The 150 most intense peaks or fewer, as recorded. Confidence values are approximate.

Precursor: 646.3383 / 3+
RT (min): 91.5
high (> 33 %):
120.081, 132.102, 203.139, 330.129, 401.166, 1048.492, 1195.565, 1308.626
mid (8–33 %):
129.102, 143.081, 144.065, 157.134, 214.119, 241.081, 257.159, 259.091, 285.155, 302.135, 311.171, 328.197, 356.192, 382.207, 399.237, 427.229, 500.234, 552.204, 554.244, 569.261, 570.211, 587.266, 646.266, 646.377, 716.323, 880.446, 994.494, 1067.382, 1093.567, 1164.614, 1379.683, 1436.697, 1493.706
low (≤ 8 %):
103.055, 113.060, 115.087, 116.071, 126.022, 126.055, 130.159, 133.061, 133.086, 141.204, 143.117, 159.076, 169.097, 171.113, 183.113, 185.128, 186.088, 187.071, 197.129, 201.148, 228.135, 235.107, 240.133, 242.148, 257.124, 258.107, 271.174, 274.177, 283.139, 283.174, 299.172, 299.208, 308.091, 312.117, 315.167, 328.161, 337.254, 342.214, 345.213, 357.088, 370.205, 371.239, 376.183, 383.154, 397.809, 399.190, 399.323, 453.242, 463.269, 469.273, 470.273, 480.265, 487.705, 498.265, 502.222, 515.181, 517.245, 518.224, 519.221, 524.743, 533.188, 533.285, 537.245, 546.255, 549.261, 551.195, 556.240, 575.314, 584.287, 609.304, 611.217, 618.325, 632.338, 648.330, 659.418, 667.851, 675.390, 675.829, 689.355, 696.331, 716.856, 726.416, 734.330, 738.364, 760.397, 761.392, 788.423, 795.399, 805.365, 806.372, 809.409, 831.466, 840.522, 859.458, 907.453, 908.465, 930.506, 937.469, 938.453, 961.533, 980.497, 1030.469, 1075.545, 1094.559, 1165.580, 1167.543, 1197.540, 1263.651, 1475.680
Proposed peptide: (ac)-TDAAVSFAKDFLAGGVAAAI (prob. 0.99)
Chemical formula: C88H137N21O28
Calculated mass: 1935.9942 Da
Matched intensity: 55%
Backbone bonds with an ion: 17 of 19
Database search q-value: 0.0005
Source protein: ADP/ATP translocase 2 (Slc25a5, P51881)
Residues: 2-21
Protein's organism: Mus musculus
Observed mass: 1935.993 Da
Order not shown by the fragments: K9-D10, L12-A13
Fragment ions: 132.102 is y1+; 203.139 is y2+; 274.177 is y3+; 345.213 is y4+; 144.065 is b1+; 259.091 is b2+; 330.129 is b3+; 401.166 is b4+; 500.234 is b5+; 587.266 is b6+; 734.330 is b7+; 805.365 is b8+; 1048.492 is b10+; 524.743 is b10++; 1195.565 is b11+; 1379.683 is b13+; 1436.697 is b14+; 1493.706 is b15+; 185.128 is y2-H2O+; 241.081 is b2-H2O+; 312.117 is b3-H2O+; 383.154 is b4-H2O+; 569.261 is b6-H2O+; 716.323 is b7-H2O+; 1030.469 is b10-H2O+; 738.364 is b15-H2O++; 116.071 is a1+; 302.135 is a3+; 115.087 is int. AA-CO; 143.081 is int. AA; 143.117 is int. AV-CO; 159.076 is int. DA-CO; 171.113 is int. AV; 186.088 is int. AGG; 187.071 is int. DA; 214.119 is int. GGV; 228.135 is int. GVA; 235.107 is int. SF; 242.148 is int. AAV; 258.107 is int. DAA; 285.155 is int. AGGV; 299.172 is int. LAGG; 315.167 is int. AKD; 376.183 is int. DFL; 120.081 is Imm-F; 806.372 is b8+ isotope

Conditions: Sample origin: Mus musculus. The workflow contained no protease digestion step. Instrument | Q Exactive.